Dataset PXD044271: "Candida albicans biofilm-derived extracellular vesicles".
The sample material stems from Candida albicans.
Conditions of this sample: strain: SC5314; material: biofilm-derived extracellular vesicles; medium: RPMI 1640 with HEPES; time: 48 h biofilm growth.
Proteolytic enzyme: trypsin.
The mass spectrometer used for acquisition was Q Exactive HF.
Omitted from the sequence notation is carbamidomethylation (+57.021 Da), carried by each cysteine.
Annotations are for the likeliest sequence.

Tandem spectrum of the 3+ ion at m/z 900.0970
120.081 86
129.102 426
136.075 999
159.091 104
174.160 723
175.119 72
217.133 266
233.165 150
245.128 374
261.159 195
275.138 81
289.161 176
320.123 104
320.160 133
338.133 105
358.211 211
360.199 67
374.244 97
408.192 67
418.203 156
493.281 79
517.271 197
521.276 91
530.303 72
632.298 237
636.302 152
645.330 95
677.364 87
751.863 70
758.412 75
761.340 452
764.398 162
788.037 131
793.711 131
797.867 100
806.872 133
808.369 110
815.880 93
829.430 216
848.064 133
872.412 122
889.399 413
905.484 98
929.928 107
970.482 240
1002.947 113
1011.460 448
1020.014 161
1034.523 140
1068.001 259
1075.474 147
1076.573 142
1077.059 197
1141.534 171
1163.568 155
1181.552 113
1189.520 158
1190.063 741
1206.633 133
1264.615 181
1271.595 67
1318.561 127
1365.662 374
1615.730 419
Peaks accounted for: 175.119: y1; 289.161: y2; 418.203: y3; 517.271: y4; 632.298: y5; 761.340: y6; 889.399: y7; 1075.474: y8; 1189.520: y9; 1318.561: y10; 1615.730: y13; 808.369: y13 2+; 872.412: y14 2+; 929.928: y15 2+; 1011.460: y16 2+; 1068.001: y17 2+; 1141.534: y18 2+; 1190.063: y19 2+; 793.711: y19 3+; 1271.595: y20 2+; 848.064: y20 3+; 320.160: b3; 677.364: b6; 1002.947: y16-NH3 2+; 1181.552: y19-NH3 2+; 1163.568: b10-NH3; 129.102: a2; 217.133: PF-CO internal; 233.165: FI-CO internal; 245.128: PF internal; 261.159: FI internal; 358.211: PFI internal; 408.192: YPF internal; 521.276: YPFI internal; 636.302: PFIYD internal; 764.398: PFIYDK internal; 120.081: imm. F; 136.075: imm. Y; 159.091: imm. W
Proposed peptides:
1) GVYPFIYDKPSIENWQEDVENR 99%
Chemical formula: C123H176N30O39
Mass error: -0.7 ppm
Backbone bonds with an ion: 18 of 21
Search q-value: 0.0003
Protein: Pyruvate kinase (CDC19, P46614)
Residues: 442-463
Taxon: Candida albicans
Neutral mass: 2697.269 Da
Residues the ladder does not order: G1-V2, P10-I12